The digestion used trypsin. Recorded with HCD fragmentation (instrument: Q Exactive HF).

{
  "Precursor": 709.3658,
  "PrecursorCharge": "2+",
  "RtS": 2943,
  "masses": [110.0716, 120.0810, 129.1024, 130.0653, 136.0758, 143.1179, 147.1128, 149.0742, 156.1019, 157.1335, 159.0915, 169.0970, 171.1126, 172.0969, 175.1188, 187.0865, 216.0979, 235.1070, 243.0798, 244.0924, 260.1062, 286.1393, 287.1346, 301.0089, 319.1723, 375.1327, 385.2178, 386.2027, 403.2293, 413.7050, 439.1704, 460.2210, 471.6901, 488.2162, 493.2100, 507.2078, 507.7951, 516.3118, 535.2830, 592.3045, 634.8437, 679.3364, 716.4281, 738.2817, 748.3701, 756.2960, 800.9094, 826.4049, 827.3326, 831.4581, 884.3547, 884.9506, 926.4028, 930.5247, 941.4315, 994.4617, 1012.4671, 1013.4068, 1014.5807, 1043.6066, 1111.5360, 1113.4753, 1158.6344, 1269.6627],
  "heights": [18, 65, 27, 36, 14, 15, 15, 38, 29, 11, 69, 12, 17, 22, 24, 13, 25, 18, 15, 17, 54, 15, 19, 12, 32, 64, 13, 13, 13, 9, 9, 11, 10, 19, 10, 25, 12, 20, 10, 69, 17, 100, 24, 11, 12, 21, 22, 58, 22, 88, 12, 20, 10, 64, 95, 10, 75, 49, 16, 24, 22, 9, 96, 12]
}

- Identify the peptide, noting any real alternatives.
  MQDLVDK(lac)LQQK, probability 90%

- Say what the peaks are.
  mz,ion
129.1024,y1-H2O
147.1128,y1
243.0798,b2-NH3
260.1062,b2
375.1327,b3
385.2178,y3-H2O
386.2027,y3-NH3
403.2293,y3
460.2210,a4
488.2162,b4
516.3118,y4
634.8437,y10-H2O^2+
716.4281,y5
831.4581,y6
930.5247,y7
1043.6066,y8
1158.6344,y9
1269.6627,y10-NH3